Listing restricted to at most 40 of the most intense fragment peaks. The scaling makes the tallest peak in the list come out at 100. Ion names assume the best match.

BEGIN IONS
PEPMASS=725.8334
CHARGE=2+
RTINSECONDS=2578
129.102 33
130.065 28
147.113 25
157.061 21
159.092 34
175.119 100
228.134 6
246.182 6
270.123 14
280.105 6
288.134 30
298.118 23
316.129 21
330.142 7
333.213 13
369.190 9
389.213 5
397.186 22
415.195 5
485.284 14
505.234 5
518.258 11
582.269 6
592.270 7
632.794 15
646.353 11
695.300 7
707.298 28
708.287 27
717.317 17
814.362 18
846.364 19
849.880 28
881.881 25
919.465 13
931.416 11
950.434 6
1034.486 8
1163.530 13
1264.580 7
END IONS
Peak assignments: y1+ +R 175.119 | y3+ +VD 389.213 | y4+ +E 518.258 | y5+ +K 646.353 | y7+ +SW 919.465 | y8+ +D 1034.486 | y9+ +E 1163.530 | y9++ 582.269 | y10+ +T 1264.580 | y10++ 632.794 | b2+ +WT 288.134 | b2-H2O+ 270.123 | prec-NH3++ 717.317 | W immonium 159.092
Sequence: WTEDSWKEVDR (0.99)
Modified residues: none | Molecular formula: C64H91N17O22 | Calculated mass: 1449.6525 Da | Error: -0.1 ppm | Share of listed intensity explained: 40% | Cleavages seen: 8 of 10 | Protein's organism: Mus musculus | Precursor neutral mass: 1449.652 Da

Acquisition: Biological source: Mus musculus. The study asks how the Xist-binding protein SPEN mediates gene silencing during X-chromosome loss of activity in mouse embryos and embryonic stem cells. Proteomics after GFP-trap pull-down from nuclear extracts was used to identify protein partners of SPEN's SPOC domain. Recorded for this sample: material: nuclear extract; extract: GFP-trap immunoprecipitate. Digestion of the proteins employed trypsin. Spectra were recorded on Q Exactive HF-X using HCD fragmentation.